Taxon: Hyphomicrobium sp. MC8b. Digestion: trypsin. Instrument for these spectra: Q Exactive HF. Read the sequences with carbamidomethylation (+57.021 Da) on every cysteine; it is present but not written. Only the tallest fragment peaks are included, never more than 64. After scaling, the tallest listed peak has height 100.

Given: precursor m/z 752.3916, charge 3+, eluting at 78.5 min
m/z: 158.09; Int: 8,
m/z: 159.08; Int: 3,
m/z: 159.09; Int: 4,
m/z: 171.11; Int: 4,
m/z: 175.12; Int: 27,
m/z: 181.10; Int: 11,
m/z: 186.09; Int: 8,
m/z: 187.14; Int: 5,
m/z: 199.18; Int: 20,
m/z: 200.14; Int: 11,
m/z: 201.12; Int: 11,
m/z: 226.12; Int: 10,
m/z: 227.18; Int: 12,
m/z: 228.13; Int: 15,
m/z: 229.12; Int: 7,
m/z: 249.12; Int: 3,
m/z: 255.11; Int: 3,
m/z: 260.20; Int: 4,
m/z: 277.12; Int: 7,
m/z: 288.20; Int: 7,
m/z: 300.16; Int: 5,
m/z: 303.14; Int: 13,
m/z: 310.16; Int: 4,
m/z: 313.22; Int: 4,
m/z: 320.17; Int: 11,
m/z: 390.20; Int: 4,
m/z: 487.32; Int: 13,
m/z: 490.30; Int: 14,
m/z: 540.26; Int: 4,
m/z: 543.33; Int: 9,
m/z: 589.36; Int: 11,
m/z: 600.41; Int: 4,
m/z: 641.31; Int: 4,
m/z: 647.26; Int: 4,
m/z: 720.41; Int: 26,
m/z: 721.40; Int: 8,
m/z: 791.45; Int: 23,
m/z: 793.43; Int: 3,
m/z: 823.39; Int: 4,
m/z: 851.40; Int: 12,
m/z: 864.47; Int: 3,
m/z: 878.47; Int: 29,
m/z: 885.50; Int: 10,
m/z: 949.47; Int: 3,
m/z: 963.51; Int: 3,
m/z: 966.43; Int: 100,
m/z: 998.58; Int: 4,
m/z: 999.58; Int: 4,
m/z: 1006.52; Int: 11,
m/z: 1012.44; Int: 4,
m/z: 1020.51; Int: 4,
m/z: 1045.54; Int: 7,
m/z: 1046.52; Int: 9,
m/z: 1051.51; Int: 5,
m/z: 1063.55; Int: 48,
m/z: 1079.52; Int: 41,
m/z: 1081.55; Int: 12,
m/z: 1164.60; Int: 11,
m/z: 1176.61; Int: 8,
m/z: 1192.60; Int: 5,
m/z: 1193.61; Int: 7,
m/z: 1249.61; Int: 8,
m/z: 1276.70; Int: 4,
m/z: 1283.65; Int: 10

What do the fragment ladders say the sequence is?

Neutral mass 2254.153 Da (precursor m/z 752.3916, 3+).

y ions in order from the C-terminus, measured from water plus a proton (19.018):
y1 175.12: +156.10 = R
y2 288.20: +113.08 = L/I
y4 490.30: +202.10 = a gap consistent with T + T
y5 589.36: +99.06 = V
y6 720.41: +131.05 = M
y7 791.45: +71.04 = A
y8 878.47: +87.02 = S
y9 1006.52: +128.05 = Q
y10 1063.55: +57.03 = G
Difference between MH+ and the last y ion: 1191.61 = a gap that this step does not resolve

b fragments, read from the N-terminus, starting with one proton (1.007):
b2 320.17: +319.16 = perhaps R + Y (order unknown)
b 851.40: +531.23 = a gap that this step does not resolve
b 966.43: +115.03 = D
b 1079.52: +113.09 = L/I
b 1192.60: +113.08 = L/I
b 1249.61: +57.01 = G

That gives [319.16][531.23]DLLGQSAMV[202.10]LR; these steps do not settle the rest. L is written for L/I.

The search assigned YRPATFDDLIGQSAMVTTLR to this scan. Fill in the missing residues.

319.16: YR, 319.164 by calculation
531.23: PATFD, 531.233 by calculation
202.10: TT, 202.095 by calculation
Its calculated mass is 2254.142 Da, and the precursor gives 2254.153.

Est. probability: 99%
Assignments: {"158.09": "y1-NH3", "159.08": "SA internal", "171.11": "IG internal", "175.12": "y1", "186.09": "GQ internal", "199.18": "LI-CO internal", "201.12": "VT internal", "227.18": "LI internal", "229.12": "DL internal", "249.12": "TF internal", "288.20": "y2", "303.14": "b2-NH3", "320.17": "b2", "490.30": "y4", "540.26": "b9 2+", "589.36": "y5", "647.26": "PATFDD internal", "720.41": "y6", "791.45": "y7", "851.40": "b7", "878.47": "y8", "966.43": "b8", "1006.52": "y9", "1045.54": "y10-H2O", "1046.52": "y10-NH3", "1063.55": "y10", "1079.52": "b9", "1164.60": "a10", "1192.60": "b10", "1249.61": "b11"}